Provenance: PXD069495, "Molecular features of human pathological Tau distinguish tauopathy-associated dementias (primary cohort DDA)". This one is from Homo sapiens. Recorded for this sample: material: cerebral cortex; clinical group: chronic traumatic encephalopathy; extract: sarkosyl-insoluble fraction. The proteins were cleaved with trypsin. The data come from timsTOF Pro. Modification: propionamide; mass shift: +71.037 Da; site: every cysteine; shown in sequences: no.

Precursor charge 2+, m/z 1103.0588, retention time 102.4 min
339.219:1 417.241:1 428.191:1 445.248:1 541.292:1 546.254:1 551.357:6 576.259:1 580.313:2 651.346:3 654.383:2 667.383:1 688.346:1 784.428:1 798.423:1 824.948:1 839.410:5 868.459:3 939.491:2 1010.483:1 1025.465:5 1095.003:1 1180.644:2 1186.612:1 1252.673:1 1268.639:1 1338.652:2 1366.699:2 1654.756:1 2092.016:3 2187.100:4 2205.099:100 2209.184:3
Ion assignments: 417.24 y3+ | 551.36 b5+ | 580.31 y4+ | 651.35 y5+ | 839.41 y7+ | 868.46 b8+ | 939.49 b9+ | 1025.47 y9+ | 1180.64 b11+ | 1366.70 b13+ | 1654.76 y15+ | 2092.02 y19+ | 2205.10 precursor+
Best candidate: LPQLVDMAAQIADGMAYIER (confidence 0.90)
Modifications: none; Elemental formula: C96H157N25O30S2; Calculated mass: 2204.0970 Da; Precursor mass error: +2.8 ppm; Share of listed intensity explained: 82%; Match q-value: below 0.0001; Protein match: Tyrosine-protein kinase Yes (YES1, P07947); Location: 370-389; Organism: Homo sapiens